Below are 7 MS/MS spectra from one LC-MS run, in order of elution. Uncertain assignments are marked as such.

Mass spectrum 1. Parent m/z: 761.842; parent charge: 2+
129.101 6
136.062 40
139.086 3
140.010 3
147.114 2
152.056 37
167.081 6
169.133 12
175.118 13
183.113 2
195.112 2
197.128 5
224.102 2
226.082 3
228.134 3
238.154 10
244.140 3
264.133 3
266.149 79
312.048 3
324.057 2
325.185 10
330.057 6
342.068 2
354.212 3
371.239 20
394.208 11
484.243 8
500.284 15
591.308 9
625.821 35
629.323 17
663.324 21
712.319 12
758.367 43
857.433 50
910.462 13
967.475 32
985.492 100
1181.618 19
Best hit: SSS(ph)PVQVEEEPVR (highly likely)
Mods: phosphorylation on S3; Molecular formula: C60H100N17O27P; Theoretical neutral mass: 1521.6712 Da; Bond coverage: 8 of 12; Protein: Phosphatase and actin regulator 4 (PHACTR4, Q8IZ21); Taxon: Homo sapiens; Observed mass: 1521.669 Da
Peak labels: 169.133 (internal PV-CO) | 175.118 (y1) | 197.128 (internal PV) | 228.134 (internal VQ) | 324.057 (b3-H2O) | 325.185 (internal PVQ) | 342.068 (b3) | 354.212 (y3-NH3) | 371.239 (y3) | 484.243 (y8-H2O(2+)) | 500.284 (y4) | 591.308 (y10(2+)) | 625.821 (y11-H3PO4(2+)) | 629.323 (y5) | 758.367 (y6) | 857.433 (y7) | 967.475 (y8-H2O) | 985.492 (y8) | 1181.618 (y10)

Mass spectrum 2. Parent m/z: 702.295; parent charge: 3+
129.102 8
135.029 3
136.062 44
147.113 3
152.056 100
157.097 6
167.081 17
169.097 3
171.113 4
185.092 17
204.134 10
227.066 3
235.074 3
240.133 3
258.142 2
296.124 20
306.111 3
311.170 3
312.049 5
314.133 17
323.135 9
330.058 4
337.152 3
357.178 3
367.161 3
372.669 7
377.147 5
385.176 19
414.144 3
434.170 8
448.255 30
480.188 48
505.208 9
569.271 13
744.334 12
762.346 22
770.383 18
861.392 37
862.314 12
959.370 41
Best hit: VASM(ox)AQSAPSEAPSC(cam)S(ph)PFGK (more likely than not); alternatively VASM(ox)AQSAPSEAPS(ph)C(cam)SPFGK (less likely)
The peaks do not settle the modification site.
Protein: 55 kDa erythrocyte membrane protein (MPP1, Q00013); Taxon: Homo sapiens; Observed mass: 2103.863 Da
Peak labels (top candidate): 129.102 (y1-H2O) | 147.113 (y1) | 171.113 (b2) | 204.134 (y2) | 240.133 (b3-H2O) | 258.142 (b3) | 296.124 (internal PSE-H2O) | 306.111 (internal ASM(ox)) | 314.133 (internal PSE) | 377.147 (internal ASM(ox)A) | 434.170 (internal SM(ox)AQ) | 448.255 (y4) | 480.188 (y8(2+)) | 744.334 (b8-H2O) | 762.346 (b8) | 861.392 (y8-H3PO4) | 862.314 (y7) | 959.370 (y8)

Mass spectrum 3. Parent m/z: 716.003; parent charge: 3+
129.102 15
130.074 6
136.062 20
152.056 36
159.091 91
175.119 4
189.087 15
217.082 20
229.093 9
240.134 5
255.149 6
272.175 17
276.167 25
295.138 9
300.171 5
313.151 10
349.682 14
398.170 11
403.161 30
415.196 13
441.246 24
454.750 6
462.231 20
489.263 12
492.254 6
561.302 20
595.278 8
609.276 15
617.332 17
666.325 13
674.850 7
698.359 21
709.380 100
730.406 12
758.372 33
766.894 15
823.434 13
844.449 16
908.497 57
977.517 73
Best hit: SEWLDPSQKS(ph)PLHVGETR (almost certain)
Mods: phosphorylation on S10; Molecular formula: C90H141N26O33P; Theoretical neutral mass: 2144.9892 Da; Bond coverage: 10 of 17; Protein: Transcription intermediary factor 1-alpha (TRIM24, O15164); Taxon: Homo sapiens; Observed mass: 2144.987 Da
Peak labels: 130.074 (y2-NH3(2+)) | 159.091 (imm. W) | 175.119 (y1) | 189.087 (a2) | 217.082 (b2) | 272.175 (internal WL-CO) | 276.167 (y2) | 295.138 (internal PSQ-H2O) | 300.171 (internal WL) | 313.151 (internal PSQ) | 349.682 (y6(2+)) | 403.161 (b3) | 415.196 (internal WLD) | 441.246 (internal PSQK) | 454.750 (y8(2+)) | 462.231 (y4) | 489.263 (y9-H3PO4(2+)) | 561.302 (y5) | 617.332 (y11-H3PO4(2+)) | 666.325 (y11(2+)) | 698.359 (y6) | 709.380 (y13-H3PO4(2+)) | 758.372 (y13(2+)) | 766.894 (y14-H3PO4(2+)) | 823.434 (y15-H3PO4(2+)) | 908.497 (y8) | 977.517 (y9-H3PO4)

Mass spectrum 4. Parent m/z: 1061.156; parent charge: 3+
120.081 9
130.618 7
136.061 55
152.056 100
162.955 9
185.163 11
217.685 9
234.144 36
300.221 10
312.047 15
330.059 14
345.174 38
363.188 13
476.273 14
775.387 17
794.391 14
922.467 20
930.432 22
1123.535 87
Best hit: VITNQYNNPAGLYS(ph)SENISNFNNALESK (less likely); alternatively VITNQYNNPAGLYSS(ph)ENISNFNNALESK (less likely); alternatively VITNQYNNPAGLY(ph)SSENISNFNNALESK (less likely)
The peaks do not settle the modification site.
Observed mass: 3180.446 Da
Peak labels (top candidate): 120.081 (imm. F) | 185.163 (a2) | 234.144 (y2) | 345.174 (y3-H2O) | 363.188 (y3) | 476.273 (y4) | 775.387 (y7) | 922.467 (y8) | 930.432 (b8-NH3) | 1123.535 (y10)

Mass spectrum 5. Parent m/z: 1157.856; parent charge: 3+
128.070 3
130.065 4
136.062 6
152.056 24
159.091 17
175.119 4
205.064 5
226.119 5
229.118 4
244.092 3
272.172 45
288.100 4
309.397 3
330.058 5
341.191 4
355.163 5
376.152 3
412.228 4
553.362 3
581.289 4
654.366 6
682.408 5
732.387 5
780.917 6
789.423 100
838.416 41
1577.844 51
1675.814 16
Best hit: VEM(ox)GTSSQNDVDMSWIPQETLNQINKAS(ph)PR (highly likely)
Mods: oxidation on M3 and phosphorylation on S28; Molecular formula: C141H228N41O55PS2; Theoretical neutral mass: 3470.5484 Da; Bond coverage: 5 of 29; Protein: Translocon-associated protein subunit alpha (SSR1, P43307); Taxon: Homo sapiens; Observed mass: 3470.546 Da
Peak labels: 159.091 (imm. W) | 175.119 (y1) | 205.064 (internal M(ox)G) | 226.119 (internal PQ) | 229.118 (b2) | 272.172 (y2) | 341.191 (y3-H3PO4) | 355.163 (internal PQE) | 376.152 (b3) | 412.228 (y4-H3PO4) | 654.366 (y6-H3PO4) | 789.423 (y14-H3PO4(2+)) | 838.416 (y14(2+)) | 1577.844 (y14-H3PO4) | 1675.814 (y14)

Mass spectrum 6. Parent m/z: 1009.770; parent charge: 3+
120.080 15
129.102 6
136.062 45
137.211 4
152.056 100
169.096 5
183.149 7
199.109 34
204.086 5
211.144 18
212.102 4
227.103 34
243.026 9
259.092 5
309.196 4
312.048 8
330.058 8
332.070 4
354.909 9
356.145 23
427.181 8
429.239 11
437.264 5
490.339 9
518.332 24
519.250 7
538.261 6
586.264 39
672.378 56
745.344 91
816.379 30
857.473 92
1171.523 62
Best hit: IS(ph)IFDNLDVVSEDEEAPEEAPENGSNK (about even); alternatively ISIFDNLDVVS(ph)EDEEAPEEAPENGSNK (less likely)
The peaks do not settle the modification site.
Observed mass: 3026.288 Da
Peak labels (top candidate): 120.080 (imm. F) | 129.102 (y1-H2O) | 356.145 (internal PEE) | 427.181 (internal EEAP) | 519.250 (y5) | 586.264 (y11(2+)) | 745.344 (y7) | 816.379 (y8) | 1171.523 (y11)

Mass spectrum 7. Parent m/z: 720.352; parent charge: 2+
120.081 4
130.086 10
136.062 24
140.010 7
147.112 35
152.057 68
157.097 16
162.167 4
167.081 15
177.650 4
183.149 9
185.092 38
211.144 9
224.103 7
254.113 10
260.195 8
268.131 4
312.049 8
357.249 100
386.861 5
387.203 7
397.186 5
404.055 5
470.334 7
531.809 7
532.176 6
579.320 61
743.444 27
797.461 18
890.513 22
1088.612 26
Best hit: SPS(ph)PTFSWLPLK (almost certain)
Mods: phosphorylation on S3; Molecular formula: C66H99N14O20P; Theoretical neutral mass: 1438.6898 Da; Bond coverage: 8 of 11; Protein: Choline-phosphate cytidylyltransferase B (PCYT1B, Q9Y5K3); Taxon: Homo sapiens; Observed mass: 1438.689 Da
Peak labels: 120.081 (imm. F) | 130.086 (y1-NH3) | 147.112 (y1) | 157.097 (a2) | 167.081 (b2-H2O) | 183.149 (internal LP-CO) | 185.092 (b2) | 211.144 (internal LP) | 254.113 (b3-H3PO4) | 260.195 (y2) | 357.249 (y3) | 387.203 (internal SWL) | 470.334 (y4) | 532.176 (b5-H2O) | 579.320 (y10-H3PO4(2+)) | 743.444 (y6) | 890.513 (y7) | 1088.612 (y9)

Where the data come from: Sample: Homo sapiens. Proteomic and phosphoproteomic profiling of a panel of AML, esophageal and hepatocellular carcinoma cell lines, each grown in three independent cultures, to train a machine learning model that ranks anti-cancer drugs by efficacy. Runs are basal profiles without drug treatment. Sample conditions: material: cancer cell line. Protein digestion was performed with trypsin. Analysis was carried out on Q Exactive Plus.